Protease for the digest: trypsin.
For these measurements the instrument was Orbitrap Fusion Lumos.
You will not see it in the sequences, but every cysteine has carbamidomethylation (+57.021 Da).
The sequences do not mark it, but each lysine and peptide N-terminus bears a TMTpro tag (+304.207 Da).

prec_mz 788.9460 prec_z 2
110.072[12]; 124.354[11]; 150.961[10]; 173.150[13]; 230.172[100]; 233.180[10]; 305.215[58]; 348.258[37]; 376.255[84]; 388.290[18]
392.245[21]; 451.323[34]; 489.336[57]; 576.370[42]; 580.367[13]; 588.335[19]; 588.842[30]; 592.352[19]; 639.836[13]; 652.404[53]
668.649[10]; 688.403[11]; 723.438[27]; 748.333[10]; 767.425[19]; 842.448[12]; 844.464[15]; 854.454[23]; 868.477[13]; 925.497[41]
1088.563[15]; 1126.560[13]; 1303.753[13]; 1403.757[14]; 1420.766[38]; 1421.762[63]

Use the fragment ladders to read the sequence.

The precursor sits at m/z 788.9460 with charge 2+, so the neutral mass is 1575.877 Da.

y series (read from the C-terminus; start 19.018, water plus a proton):
y1 451.323: +432.305 = K(+304.21)
y(n) 652.404: +201.081 = maybe N + S; order not shown
y(n) 767.425: +115.021 = D
y(n) 854.454: +87.029 = S
y(n) 1088.563: +234.109 = maybe A + Y, or F + S, or H + P; order not shown
Step from the final y ion to the whole peptide (MH+): 488.32 = maybe A + L/I, after taking off the terminal +304.21; order not shown

Stepping through the b ions from the N-terminus, beginning from a proton (1.007):
b1 376.255: +375.248 = A with the terminal +304.21
b2 489.336: +113.081 = L/I
b3 576.370: +87.034 = S
b4 723.438: +147.068 = F
b6 925.497: +202.059 = maybe A + M, or D + S; order not shown
b(n) 1126.560: +201.063 = maybe N + S; order not shown
Going from the last b ion to the whole peptide (MH+ minus water): 432.31 = K(+304.21)

The steps fix ALSFSD{201.063}K, where a mass stands for residues that they leave open. Any L could be I.

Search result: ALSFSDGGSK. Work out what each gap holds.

- GGS: calculated 201.075, observed 201.063
The peptide's calculated mass is 1575.875 Da.

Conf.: 99%
Peak assignments: intact tag = 305.215, a(1) = 348.258, b(1) = 376.255, y(1) = 451.323, b(2) = 489.336, b(3) = 576.370, y(4) = 652.404, b(4) = 723.438, y(5) = 767.425, y(6) = 854.454, b(6) = 925.497, y(8) = 1088.563, b(9) = 1126.560